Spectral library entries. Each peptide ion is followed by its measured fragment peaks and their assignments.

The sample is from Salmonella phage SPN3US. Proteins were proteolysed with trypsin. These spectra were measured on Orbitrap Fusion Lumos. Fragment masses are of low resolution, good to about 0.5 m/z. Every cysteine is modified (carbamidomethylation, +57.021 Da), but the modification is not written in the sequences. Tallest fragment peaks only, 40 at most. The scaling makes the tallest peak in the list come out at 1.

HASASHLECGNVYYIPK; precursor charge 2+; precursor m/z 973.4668
picco 110.14: 0.13
picco 129.15: 0.22 [y_1-H2O]
picco 130.18: 0.08
picco 136.23: 0.26 [immonium Y]
picco 147.14: 0.18 [y_1]
picco 175.23: 0.09
picco 209.13: 0.20 [b_2]
picco 226.17: 0.18 [y_2-H2O]
picco 227.08: 0.08
picco 244.18: 1.00 [y_2]
picco 245.25: 0.22
picco 299.17: 0.08
picco 339.27: 0.08 [y_3-H2O or a_4]
picco 357.38: 0.13 [y_3]
picco 359.12: 0.09
picco 454.26: 0.10 [b_5]
picco 480.46: 0.10
picco 515.26: 0.08
picco 569.16: 0.16
picco 583.08: 0.77 [b_11^2]
picco 583.92: 0.11
picco 591.34: 0.10 [b_6]
picco 618.65: 0.32
picco 624.06: 0.11
picco 632.29: 0.37 [b_12^2]
picco 632.97: 0.78
picco 691.66: 0.08
picco 700.22: 0.18
picco 704.46: 0.08 [b_7]
picco 705.50: 0.11
picco 713.95: 0.18 [b_13^2]
picco 714.61: 0.21
picco 795.67: 0.17
picco 833.35: 0.09 [b_8]
picco 834.50: 0.09
picco 871.65: 0.09
picco 929.56: 0.08
picco 941.77: 0.13
picco 955.64: 0.18
picco 964.78: 0.09 [precursor-H2O^2]
Confidence in the match: 0.99

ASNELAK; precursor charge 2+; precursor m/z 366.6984
picco 113.07: 0.15
picco 129.25: 0.40 [y_1-H2O]
picco 130.15: 0.26
picco 131.07: 0.67 [a_2]
picco 147.07: 0.57 [y_1]
picco 157.04: 0.12
picco 159.01: 0.35 [b_2]
picco 173.14: 0.13
picco 175.16: 0.16
picco 183.98: 0.20
picco 185.17: 0.13
picco 200.25: 0.15
picco 201.21: 0.16 [y_2-NH3]
picco 202.08: 0.30
picco 215.22: 0.18
picco 216.18: 0.20
picco 218.21: 0.91 [y_2]
picco 226.24: 0.14
picco 243.20: 0.16
picco 244.19: 0.47
picco 247.99: 0.15
picco 272.21: 0.12
picco 273.06: 0.15 [b_3]
picco 306.98: 0.12
picco 313.12: 0.12
picco 314.14: 0.14 [y_3-NH3]
picco 331.20: 1.00 [y_3]
picco 340.34: 0.12
picco 341.18: 0.15
picco 349.23: 0.15
picco 357.24: 0.46 [precursor-H2O^2]
picco 399.28: 0.17
picco 442.22: 0.14 [y_4-H2O]
picco 444.30: 0.14
picco 460.31: 0.23 [y_4]
picco 557.29: 0.19 [y_5-NH3]
picco 574.39: 0.51 [y_5]
picco 619.31: 0.16
picco 644.48: 0.12
picco 661.39: 0.70 [y_6]
Confidence in the match: 0.99

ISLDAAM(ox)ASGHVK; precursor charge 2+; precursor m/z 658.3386
picco 129.11: 0.26 [y_1-H2O]
picco 147.15: 0.33 [y_1]
picco 173.21: 0.85 [a_2]
picco 183.17: 0.21 [b_2-H2O]
picco 199.22: 0.23
picco 201.17: 1.00 [b_2]
picco 204.17: 0.25
picco 227.17: 0.46
picco 229.21: 0.24 [y_2-NH3]
picco 246.22: 0.24 [y_2]
picco 296.26: 0.29 [b_3-H2O]
picco 300.28: 0.24
picco 316.15: 0.51
picco 319.23: 0.53
picco 340.18: 0.21
picco 369.22: 0.23
picco 383.26: 0.19 [y_3]
picco 387.18: 0.30
picco 429.27: 0.23 [b_4]
picco 432.27: 0.59
picco 440.26: 0.41 [y_4]
picco 455.27: 0.64
picco 501.75: 0.25 [y_10^2]
picco 527.27: 0.52 [y_5]
picco 545.26: 0.37
picco 558.28: 0.24 [y_11^2]
picco 598.32: 0.64 [y_6]
picco 601.80: 0.26 [y_12^2]
picco 640.35: 0.62
picco 641.32: 0.20
picco 681.33: 0.37
picco 745.33: 0.57 [y_7]
picco 752.31: 0.45
picco 816.35: 0.65 [y_8]
picco 823.42: 0.41
picco 887.38: 0.60 [y_9]
picco 938.41: 0.57
picco 1002.40: 0.84 [y_10]
picco 1051.46: 0.25
picco 1115.41: 0.23 [y_11]
Confidence in the match: 0.99

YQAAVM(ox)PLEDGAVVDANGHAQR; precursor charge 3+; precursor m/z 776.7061
picco 136.07: 1.00 [immonium Y]
picco 166.18: 0.17
picco 175.16: 0.13 [y_1]
picco 181.12: 0.68
picco 183.15: 0.30
picco 211.18: 0.15
picco 242.23: 0.30
picco 247.17: 0.16
picco 275.16: 0.24 [b_2-NH3]
picco 292.17: 0.99 [b_2]
picco 318.20: 0.16
picco 340.31: 0.30
picco 346.18: 0.12 [b_3-NH3]
picco 363.21: 0.62 [b_3]
picco 374.22: 0.22 [y_3]
picco 389.25: 0.28 [b_7^2]
picco 434.31: 0.34 [b_4]
picco 455.23: 0.29
picco 484.52: 0.16 [y_9^2]
picco 533.38: 0.14 [b_5]
picco 568.34: 0.53 [y_5]
picco 583.26: 0.19
picco 680.35: 0.18 [b_6]
picco 682.36: 0.26 [y_6]
picco 683.33: 0.32
picco 753.40: 0.31 [y_7]
picco 754.39: 0.46
picco 816.59: 0.16
picco 824.81: 0.23 [y_16^2]
picco 825.44: 0.71
picco 866.72: 0.19
picco 868.39: 0.42 [y_8]
picco 869.38: 0.63
picco 898.76: 0.22 [y_17^2]
picco 967.50: 0.47 [y_9]
picco 968.46: 0.55
picco 1066.54: 0.25 [y_10]
picco 1067.53: 0.22
picco 1094.76: 0.13
picco 1195.55: 0.17
Confidence in the match: 0.99

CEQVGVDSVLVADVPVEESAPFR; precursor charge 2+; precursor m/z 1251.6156
picco 133.05: 0.12 [a_1]
picco 175.07: 0.17 [y_1]
picco 199.13: 0.14
picco 228.09: 0.12
picco 258.06: 0.13
picco 262.08: 0.15 [a_2]
picco 272.12: 0.10 [b_2-H2O]
picco 290.06: 0.55 [b_2]
picco 306.99: 0.14
picco 339.13: 0.14
picco 367.19: 0.17
picco 400.19: 0.12
picco 401.05: 0.12 [b_3-NH3]
picco 402.21: 0.22 [y_3-NH3]
picco 418.11: 0.99 [b_3]
picco 419.14: 0.41
picco 420.16: 0.12
picco 472.08: 0.16 [y_4-H2O]
picco 482.13: 0.12
picco 489.21: 0.14 [a_4]
picco 490.17: 0.13 [y_4]
picco 499.22: 0.11 [b_4-H2O]
picco 500.23: 0.11 [b_4-NH3]
picco 517.09: 0.30 [b_4]
picco 518.14: 0.14 [b_4 isotope]
picco 557.16: 0.11 [b_5-NH3]
picco 571.18: 0.12
picco 574.12: 0.20 [b_5]
picco 577.24: 0.21 [y_5]
picco 673.16: 0.16 [b_6]
picco 706.32: 0.20 [y_6]
picco 707.33: 0.14
picco 1031.37: 1.00 [y_9]
picco 1032.41: 0.65 [y_9 isotope]
picco 1130.47: 0.48 [y_10]
picco 1131.48: 0.44 [y_10 isotope]
picco 1246.48: 0.13
picco 1316.49: 0.29 [y_12]
picco 1317.53: 0.32
picco 1416.54: 0.12
Confidence in the match: 0.99